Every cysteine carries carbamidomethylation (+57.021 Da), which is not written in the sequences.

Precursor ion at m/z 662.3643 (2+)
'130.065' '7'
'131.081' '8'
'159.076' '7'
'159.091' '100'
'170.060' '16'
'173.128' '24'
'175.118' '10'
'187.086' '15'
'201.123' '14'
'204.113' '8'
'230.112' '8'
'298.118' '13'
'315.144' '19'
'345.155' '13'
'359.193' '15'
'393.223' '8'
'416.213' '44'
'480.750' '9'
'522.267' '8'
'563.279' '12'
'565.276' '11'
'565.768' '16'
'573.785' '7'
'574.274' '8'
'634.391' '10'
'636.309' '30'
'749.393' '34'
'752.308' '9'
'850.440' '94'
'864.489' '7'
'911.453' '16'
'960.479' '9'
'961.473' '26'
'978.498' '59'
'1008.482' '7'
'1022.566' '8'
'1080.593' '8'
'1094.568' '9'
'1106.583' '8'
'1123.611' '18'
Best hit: TVTSALK(+43.01)ELYR
Est. probability: 35%
Observed mass: 1322.714 Da
Ion assignments: a2 (173.128); y1 (175.118); b2 (201.123); y4-NH3 (563.279); y6 (864.489); y8 (1022.566); y9-NH3 (1106.583); y9 (1123.611)

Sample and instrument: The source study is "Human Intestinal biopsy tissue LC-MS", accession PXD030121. Sample origin: Homo sapiens. Proteomic analysis of colon biopsy tissue from ulcerative colitis patients, comparing responders and non-responders to infliximab, and severe versus mild disease without infliximab history. The aim is to identify candidate drug targets and predictors of non-response to infliximab. Sample conditions: material: colon biopsy tissue; clinical group: severe ulcerative colitis; treatment: none (no infliximab history). Enzyme used for proteolysis: trypsin. Instrument: Orbitrap Exploris 480, HCD.